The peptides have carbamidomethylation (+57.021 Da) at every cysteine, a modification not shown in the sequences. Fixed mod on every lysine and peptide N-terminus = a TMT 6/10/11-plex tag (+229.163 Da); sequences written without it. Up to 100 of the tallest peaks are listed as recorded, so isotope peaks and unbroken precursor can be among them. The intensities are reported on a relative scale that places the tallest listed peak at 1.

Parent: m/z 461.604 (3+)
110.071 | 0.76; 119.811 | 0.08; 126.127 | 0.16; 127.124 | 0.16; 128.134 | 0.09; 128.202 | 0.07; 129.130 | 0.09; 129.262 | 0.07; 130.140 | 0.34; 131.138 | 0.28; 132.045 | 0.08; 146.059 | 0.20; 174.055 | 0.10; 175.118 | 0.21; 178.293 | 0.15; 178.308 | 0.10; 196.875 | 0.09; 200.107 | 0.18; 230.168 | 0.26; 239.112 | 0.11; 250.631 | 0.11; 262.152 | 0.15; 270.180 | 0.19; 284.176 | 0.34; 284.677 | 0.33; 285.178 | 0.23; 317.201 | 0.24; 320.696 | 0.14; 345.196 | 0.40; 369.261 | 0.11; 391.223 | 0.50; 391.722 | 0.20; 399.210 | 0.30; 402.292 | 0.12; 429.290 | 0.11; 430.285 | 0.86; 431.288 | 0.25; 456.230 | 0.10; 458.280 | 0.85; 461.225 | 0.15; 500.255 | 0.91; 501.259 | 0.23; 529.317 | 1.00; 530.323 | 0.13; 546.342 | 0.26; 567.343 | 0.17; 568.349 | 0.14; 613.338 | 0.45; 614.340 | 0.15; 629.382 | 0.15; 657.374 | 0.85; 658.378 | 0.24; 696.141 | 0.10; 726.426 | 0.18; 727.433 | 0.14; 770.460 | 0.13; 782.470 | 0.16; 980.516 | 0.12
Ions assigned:
m/z 175.118: y1+
m/z 262.152: y2+
m/z 399.210: y3+
m/z 200.107: y3++
m/z 500.255: y4+
m/z 250.631: y4++
m/z 613.338: y5+
m/z 726.426: y6+
m/z 345.196: b1+
m/z 458.280: b2+
m/z 529.317: b3+
m/z 657.374: b4+
m/z 770.460: b5+
m/z 317.201: a1+
m/z 430.285: a2+
m/z 629.382: a4+
m/z 239.112: int TH
m/z 110.071: imm H
m/z 230.168: cleaved tag
m/z 126.127: reporter ion
m/z 127.124: reporter ion
m/z 128.134: reporter ion
m/z 129.130: reporter ion
m/z 130.140: reporter ion
m/z 131.138: reporter ion
m/z 431.288: a2+ iso1
m/z 501.259: y4+ iso1
m/z 530.323: b3+ iso1
m/z 614.340: y5+ iso1
m/z 658.378: b4+ iso1
m/z 727.433: y6+ iso1
First choice: DIAQLLTHSR
Reliability: 99%
Formula: C57[13C]4H104N17[15N]O18
Backbone bonds with an ion: 9 of 9
Precursor neutral mass: 1381.790 Da
Stretches of unproven order: none

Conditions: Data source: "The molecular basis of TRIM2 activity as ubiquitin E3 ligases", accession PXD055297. The study's record names Homo sapiens and Mus musculus. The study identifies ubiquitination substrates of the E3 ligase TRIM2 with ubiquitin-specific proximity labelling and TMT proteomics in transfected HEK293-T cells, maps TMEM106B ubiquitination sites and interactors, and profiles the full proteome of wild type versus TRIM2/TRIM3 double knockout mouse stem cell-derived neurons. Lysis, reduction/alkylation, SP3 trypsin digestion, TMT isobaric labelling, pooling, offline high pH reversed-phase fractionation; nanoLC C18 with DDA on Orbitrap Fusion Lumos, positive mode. Sample conditions: method: TMT isobaric labelling, high pH reversed-phase fractionation, nanoLC-MS/MS DDA; fraction: fraction 3. Proteins were proteolysed with trypsin. Fragmentation type: HCD.